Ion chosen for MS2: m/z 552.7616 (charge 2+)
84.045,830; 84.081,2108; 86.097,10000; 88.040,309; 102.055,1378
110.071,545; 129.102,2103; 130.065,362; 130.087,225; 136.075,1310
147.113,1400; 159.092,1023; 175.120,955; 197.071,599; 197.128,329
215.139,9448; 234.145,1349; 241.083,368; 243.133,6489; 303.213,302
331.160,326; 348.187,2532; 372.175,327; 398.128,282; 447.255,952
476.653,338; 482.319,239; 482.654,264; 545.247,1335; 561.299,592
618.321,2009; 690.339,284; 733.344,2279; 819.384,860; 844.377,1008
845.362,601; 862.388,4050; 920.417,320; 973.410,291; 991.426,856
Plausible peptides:
1. LEEDGNVNSK 99%
PTMs: none
Formula: C44H73N13O20
Mass error: -0.8 ppm
Explained intensity: 84%
Taxon: Homo sapiens
Stretches of unproven order: none
Matched peaks: imm. L/I (86.097); a2 (215.139); b2 (243.133); y8 (862.388); y3 (348.187); y7 (733.344); imm. K-NH3 (84.081); y1-H2O (129.102); y6 (618.321); y1 (147.113); imm. E (102.055); y2 (234.145); y8-H2O (844.377); y4 (447.255); y9 (991.426); imm. E-H2O (84.045); y8-NH3 (845.362); y5 (561.299); b3 (372.175); y3-NH3 (331.160); imm. D (88.040); y9-H2O (973.410); y1-NH3 (130.087)

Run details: The sample is from Homo sapiens. Experimental condition: material: peripheral blood mononuclear cell nuclear extract; treatment: none (nuclear proteome); extract: nuclear extract, FASP digest; method: label-free, SAX fractionation; fraction: SAX pH 5. Fragmentation method: HCD.